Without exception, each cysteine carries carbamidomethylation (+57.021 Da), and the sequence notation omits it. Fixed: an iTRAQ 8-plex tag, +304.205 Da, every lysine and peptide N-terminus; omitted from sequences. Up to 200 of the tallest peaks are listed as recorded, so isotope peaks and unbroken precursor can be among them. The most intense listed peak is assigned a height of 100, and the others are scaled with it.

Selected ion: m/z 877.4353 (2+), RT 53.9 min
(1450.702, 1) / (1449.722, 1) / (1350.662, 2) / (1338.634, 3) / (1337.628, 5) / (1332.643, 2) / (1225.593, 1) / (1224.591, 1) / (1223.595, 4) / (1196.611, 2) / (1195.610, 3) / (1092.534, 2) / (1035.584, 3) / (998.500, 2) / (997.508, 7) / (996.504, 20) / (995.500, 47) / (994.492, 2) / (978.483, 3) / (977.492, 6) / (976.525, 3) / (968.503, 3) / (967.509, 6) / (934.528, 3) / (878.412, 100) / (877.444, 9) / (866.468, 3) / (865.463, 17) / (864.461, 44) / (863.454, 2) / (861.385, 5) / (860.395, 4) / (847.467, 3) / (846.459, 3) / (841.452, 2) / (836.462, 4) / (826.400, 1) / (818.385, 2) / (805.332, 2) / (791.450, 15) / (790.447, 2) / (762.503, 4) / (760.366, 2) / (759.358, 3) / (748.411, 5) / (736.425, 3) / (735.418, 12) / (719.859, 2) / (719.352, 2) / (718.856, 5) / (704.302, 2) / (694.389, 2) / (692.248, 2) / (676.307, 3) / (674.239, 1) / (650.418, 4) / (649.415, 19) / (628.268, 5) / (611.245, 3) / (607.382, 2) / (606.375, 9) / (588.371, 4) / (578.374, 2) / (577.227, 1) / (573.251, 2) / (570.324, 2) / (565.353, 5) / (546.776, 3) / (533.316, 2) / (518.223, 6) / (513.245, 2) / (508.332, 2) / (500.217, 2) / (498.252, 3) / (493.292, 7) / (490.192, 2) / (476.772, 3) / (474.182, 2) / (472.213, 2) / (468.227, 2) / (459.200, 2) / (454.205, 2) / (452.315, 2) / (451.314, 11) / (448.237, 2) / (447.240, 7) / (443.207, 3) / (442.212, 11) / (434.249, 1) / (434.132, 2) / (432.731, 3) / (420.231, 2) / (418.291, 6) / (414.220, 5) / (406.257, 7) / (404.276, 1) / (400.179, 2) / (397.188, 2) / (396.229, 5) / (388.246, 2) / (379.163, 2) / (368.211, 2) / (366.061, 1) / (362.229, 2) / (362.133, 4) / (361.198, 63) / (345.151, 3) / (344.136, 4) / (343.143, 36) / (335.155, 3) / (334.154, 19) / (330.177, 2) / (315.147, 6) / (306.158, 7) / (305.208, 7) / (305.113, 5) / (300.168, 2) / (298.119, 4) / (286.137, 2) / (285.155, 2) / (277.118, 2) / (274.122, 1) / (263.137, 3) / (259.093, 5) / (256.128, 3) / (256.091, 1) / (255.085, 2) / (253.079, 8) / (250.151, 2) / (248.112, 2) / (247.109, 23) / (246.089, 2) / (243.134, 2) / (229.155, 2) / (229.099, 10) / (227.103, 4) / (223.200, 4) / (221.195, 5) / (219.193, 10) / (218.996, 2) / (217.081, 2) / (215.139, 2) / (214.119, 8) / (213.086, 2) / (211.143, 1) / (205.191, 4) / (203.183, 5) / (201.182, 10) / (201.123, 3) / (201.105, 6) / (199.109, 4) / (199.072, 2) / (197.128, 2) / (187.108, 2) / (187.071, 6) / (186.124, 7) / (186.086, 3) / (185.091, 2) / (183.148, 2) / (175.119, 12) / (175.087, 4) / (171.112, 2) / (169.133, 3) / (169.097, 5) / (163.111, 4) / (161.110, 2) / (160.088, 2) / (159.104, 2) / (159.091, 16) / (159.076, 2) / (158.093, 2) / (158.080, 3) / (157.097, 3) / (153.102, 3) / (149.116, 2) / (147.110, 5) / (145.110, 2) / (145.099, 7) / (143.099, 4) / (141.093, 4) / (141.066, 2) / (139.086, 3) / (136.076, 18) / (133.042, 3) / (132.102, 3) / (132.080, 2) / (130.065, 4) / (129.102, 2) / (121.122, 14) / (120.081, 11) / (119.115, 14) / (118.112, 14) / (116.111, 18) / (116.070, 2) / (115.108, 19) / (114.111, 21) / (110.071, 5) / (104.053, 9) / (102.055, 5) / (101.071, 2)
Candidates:
  TSIEEMPMNVADL (99%)
Modified residues: only the fixed ones
Precursor error: -1.2 ppm
Bonds covered: 9 of 12
Measured neutral mass: 1752.856 Da
Order not shown by the fragments: P7-M8, V10-D12
Peak annotations: 102.055 (imm E), 104.053 (imm M), 114.111 (reporter ion), 115.108 (reporter ion), 116.111 (reporter ion), 118.112 (reporter ion), 119.115 (reporter ion), 121.122 (reporter ion), 132.102 (y1), 285.155 (internal NVA), 286.137 (internal VAD), 343.143 (internal PMN), 400.179 (internal NVAD), 406.257 (b1), 442.212 (internal PMNV), 474.182 (internal MPMN), 493.292 (b2), 513.245 (internal PMNVA), 578.374 (a3), 588.371 (b3-H2O), 606.375 (b3), 607.382 (b3+i), 735.418 (b4), 736.425 (b4+i), 836.462 (a5), 846.459 (b5-H2O), 847.467 (b5-H2O+i), 864.461 (b5), 865.463 (b5+i), 866.468 (b5+2i), 967.509 (a6), 977.492 (b6-H2O), 995.500 (b6), 996.504 (b6+i), 997.508 (b6+2i), 1223.595 (b8), 1224.591 (b8+i), 1225.593 (b8+2i), 1337.628 (b9), 1338.634 (b9+i)

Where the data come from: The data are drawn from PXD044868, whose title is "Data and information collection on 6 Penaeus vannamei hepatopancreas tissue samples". The analysed material came from Penaeus vannamei. Sample conditions: material: hepatopancreas; treatment: white spot syndrome virus infection; time: 12 h post infection. Protein cleavage by trypsin. Data were collected on Q Exactive HF.